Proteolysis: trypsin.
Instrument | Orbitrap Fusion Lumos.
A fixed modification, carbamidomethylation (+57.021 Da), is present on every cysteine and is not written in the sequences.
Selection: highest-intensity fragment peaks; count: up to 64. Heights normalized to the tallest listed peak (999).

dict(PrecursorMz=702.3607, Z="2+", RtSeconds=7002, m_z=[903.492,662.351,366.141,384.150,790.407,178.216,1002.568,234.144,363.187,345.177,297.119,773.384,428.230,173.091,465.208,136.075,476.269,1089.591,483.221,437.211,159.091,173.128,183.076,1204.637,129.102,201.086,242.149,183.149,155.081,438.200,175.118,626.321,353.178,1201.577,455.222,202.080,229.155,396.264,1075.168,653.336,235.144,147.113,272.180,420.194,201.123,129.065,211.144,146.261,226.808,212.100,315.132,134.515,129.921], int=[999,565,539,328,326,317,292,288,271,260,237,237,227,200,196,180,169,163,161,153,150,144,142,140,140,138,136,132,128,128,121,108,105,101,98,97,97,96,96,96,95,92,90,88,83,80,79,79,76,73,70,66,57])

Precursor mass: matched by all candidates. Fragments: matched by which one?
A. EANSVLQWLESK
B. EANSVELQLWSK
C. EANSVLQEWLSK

Select A (EANSVLQWLESK).

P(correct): 99%
Fragment matches: 129.102 (y1-H2O), 147.113 (y1), 159.091 (Imm-W), 173.091 (a2), 183.076 (b2-H2O), 201.086 (b2), 202.080 (internal NS), 234.144 (y2), 242.149 (internal LQ), 297.119 (b3-H2O), 315.132 (b3), 345.177 (y3-H2O), 363.187 (y3), 384.150 (b4-H2O), 428.230 (internal LQW), 476.269 (y4), 483.221 (b5-H2O), 662.351 (y5), 773.384 (y6-NH3), 790.407 (y6), 903.492 (y7), 1002.568 (y8), 1089.591 (y9)